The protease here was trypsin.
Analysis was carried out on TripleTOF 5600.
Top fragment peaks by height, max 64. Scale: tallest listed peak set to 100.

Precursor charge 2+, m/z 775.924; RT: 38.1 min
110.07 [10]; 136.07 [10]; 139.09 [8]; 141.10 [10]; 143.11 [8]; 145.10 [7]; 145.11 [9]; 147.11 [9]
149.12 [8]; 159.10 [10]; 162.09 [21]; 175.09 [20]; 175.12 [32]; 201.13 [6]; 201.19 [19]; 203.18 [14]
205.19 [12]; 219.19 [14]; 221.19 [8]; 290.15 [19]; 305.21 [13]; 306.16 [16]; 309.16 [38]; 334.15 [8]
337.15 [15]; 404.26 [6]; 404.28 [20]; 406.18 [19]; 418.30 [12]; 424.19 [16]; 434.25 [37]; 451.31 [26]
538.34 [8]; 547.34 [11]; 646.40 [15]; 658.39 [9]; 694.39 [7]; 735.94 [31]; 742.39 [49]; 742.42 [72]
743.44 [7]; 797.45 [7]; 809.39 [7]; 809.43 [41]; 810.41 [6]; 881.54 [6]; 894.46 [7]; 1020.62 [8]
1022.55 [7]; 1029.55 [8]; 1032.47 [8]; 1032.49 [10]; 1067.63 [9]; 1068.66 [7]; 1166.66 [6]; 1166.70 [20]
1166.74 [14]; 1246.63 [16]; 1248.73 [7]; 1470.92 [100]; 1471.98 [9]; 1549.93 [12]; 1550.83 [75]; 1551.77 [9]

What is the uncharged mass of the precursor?
The expression (m/z − 1.00728) × 2 evaluates to 1549.833 Da.

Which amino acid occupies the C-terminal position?
Arginine, i.e. R.

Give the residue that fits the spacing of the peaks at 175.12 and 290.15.
The spacing of 115.03 matches aspartate (D), whose residue mass is 115.03.

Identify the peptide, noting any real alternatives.
[iTRAQ8plex]-ELFDPIIEDR (prob. 0.99)

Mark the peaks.
y1 (175.12) | y2 (290.15) | b1 (434.25) | b2 (547.34) | b3 (694.39) | y6 (742.42) | b4 (809.43) | precursor (1550.83)

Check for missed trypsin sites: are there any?
There are none.

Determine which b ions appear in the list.
b1, b2, b3 and b4.